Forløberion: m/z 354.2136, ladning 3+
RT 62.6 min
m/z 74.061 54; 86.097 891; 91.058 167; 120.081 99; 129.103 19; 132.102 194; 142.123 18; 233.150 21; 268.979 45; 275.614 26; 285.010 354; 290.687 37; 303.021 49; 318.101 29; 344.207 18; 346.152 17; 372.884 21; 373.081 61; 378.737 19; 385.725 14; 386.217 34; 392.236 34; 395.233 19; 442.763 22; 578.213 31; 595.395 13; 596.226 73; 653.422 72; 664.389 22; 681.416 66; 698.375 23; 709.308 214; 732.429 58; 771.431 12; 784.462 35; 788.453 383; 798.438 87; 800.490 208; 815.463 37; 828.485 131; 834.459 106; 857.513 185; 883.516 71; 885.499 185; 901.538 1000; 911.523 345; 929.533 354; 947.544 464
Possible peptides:
1. LPRGRTFTL (99%)
Chemical formula: C48H81N15O12; Calculated mass: 1059.6189 Da; Precursor error: +0.1 ppm; Backbone bonds with an ion: 5 of 8; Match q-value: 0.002; Taxon: Homo sapiens
Interpreted peaks:
m/z 74.061 54 T immonium; 86.097 891 L/I immonium; 91.058 167 ?; 120.081 99 F immonium; 129.103 19 ?; 132.102 194 y1; 142.123 18 ?; 233.150 21 y2; 268.979 45 ?; 275.614 26 ?; 285.010 354 ?; 290.687 37 b5 2+; 303.021 49 ?; 318.101 29 ?; 344.207 18 ?; 346.152 17 ?; 372.884 21 ?; 373.081 61 ?; 378.737 19 ?; 385.725 14 ?; 386.217 34 ?; 392.236 34 ?; 395.233 19 ?; 442.763 22 ?; 578.213 31 ?; 595.395 13 ?; 596.226 73 ?; 653.422 72 a6; 664.389 22 b6-NH3; 681.416 66 b6; 698.375 23 ?; 709.308 214 ?; 732.429 58 ?; 771.431 12 ?; 784.462 35 ?; 788.453 383 ?; 798.438 87 ?; 800.490 208 a7; 815.463 37 ?; 828.485 131 b7; 834.459 106 ?; 857.513 185 ?; 883.516 71 ?; 885.499 185 ?; 901.538 1000 a8; 911.523 345 b8-H2O; 929.533 354 b8; 947.544 464 y8

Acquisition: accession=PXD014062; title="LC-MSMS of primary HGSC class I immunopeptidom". Taxon: Homo sapiens. Tumor homogenized in CHAPS lysis buffer; MHC class I peptides immunoprecipitated with W6/32 antibody beads, dried; nano-LC C18 56-min gradient on Q Exactive HF, data-dependent top-20 MS/MS. Conditions of this sample: material: ovarian tumor tissue; clinical group: high-grade serous ovarian carcinoma; extract: MHC class I immunoprecipitated peptides (W6/32). The peptides were measured without protease digestion. Acquisition was done on Q Exactive HF.